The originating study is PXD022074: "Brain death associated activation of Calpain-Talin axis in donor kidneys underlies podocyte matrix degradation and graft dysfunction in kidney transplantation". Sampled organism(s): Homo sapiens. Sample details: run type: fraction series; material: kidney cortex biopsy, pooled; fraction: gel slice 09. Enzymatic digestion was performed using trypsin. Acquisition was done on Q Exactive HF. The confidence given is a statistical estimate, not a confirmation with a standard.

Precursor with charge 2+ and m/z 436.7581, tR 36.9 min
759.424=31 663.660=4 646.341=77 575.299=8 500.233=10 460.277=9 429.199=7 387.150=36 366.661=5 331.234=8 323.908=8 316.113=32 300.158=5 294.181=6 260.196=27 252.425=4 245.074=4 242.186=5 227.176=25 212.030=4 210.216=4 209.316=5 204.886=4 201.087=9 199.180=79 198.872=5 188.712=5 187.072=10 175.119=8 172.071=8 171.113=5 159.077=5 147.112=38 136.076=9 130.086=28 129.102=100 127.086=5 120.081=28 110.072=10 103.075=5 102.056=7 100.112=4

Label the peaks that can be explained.
102.056: Imm-E
129.102: y1-H2O+
130.086: y1-NH3+
147.112: y1+
159.077: internal-AD-CO
187.072: internal-AD
199.180: a2+
201.087: internal-EA
227.176: b2+
242.186: y2-H2O+
260.196: y2+
300.158: internal-LAD
316.113: internal-ADE
331.234: y3+
387.150: internal-ADEA
429.199: internal-LADE
460.277: y4+
575.299: y5+
646.341: y6+
759.424: y7+

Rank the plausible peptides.
1. ILADEALK (confidence 99%)

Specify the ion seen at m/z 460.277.
The ion observed at m/z 460.277 is y4+. It represents the last 4 residues (EALK), charge 1+.

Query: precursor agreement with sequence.
The deviation from the calculated m/z of 436.7580 is +0.2 ppm.

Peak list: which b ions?
b2.

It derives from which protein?
Peroxisomal bifunctional enzyme (EHHADH, Q08426), residues 158 to 165.